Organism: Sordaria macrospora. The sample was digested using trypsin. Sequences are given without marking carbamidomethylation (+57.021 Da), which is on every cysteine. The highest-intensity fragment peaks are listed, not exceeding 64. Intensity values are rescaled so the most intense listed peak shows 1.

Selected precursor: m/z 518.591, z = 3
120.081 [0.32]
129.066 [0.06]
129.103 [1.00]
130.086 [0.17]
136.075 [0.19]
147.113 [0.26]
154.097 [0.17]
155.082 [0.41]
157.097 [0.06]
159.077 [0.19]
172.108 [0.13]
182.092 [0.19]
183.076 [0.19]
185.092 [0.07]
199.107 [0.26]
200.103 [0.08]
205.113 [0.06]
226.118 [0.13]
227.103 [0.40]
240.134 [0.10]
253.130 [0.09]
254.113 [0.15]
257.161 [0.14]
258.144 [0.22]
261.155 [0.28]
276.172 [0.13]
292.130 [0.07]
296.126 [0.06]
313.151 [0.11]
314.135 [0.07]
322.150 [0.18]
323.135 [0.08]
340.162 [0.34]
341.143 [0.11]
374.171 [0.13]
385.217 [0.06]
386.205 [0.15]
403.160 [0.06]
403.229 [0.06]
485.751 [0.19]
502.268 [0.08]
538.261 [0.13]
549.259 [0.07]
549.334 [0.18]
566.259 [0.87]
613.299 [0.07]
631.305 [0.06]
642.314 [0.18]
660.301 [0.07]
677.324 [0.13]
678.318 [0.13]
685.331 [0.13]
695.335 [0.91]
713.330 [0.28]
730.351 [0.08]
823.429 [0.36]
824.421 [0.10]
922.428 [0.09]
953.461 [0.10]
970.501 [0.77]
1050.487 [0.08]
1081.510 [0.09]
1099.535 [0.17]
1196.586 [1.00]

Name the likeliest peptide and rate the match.
QAASPEFKEYQQK
Posterior probability: 0.99

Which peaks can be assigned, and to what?
y1 147.11, y3 403.23, y5 695.34, y6 823.43, y7 970.50, y7^2 485.75, y8 1099.54, y9 1196.59, y10^2 642.31, b2 200.10, y1-H2O 129.10, y1-NH3 130.09, y2-H2O 257.16, y2-NH3 258.14, y3-H2O 385.22, y3-NH3 386.21, y4-NH3 549.26, y5-H2O 677.32, y5-NH3 678.32, y7-NH3 953.46, b2-H2O 182.09, b2-NH3 183.08, b3-H2O 253.13, b3-NH3 254.11, b4-H2O 340.16, b4-NH3 341.14, b6-H2O 566.26, b7-H2O 713.33, a2 172.11, int SP-CO 157.10, int AS 159.08, int SP 185.09, int PE-CO 199.11, int PE 227.10, int FK 276.17, int YQ 292.13, int SPE-H2O 296.13, int SPE 314.14, int PEF 374.17, int PEFK 502.27, int PEFKE 631.31, imm. F 120.08, imm. Y 136.08

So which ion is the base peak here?
m/z 1196.586 is y9: the last 9 residues (PEFKEYQQK), charge 1+.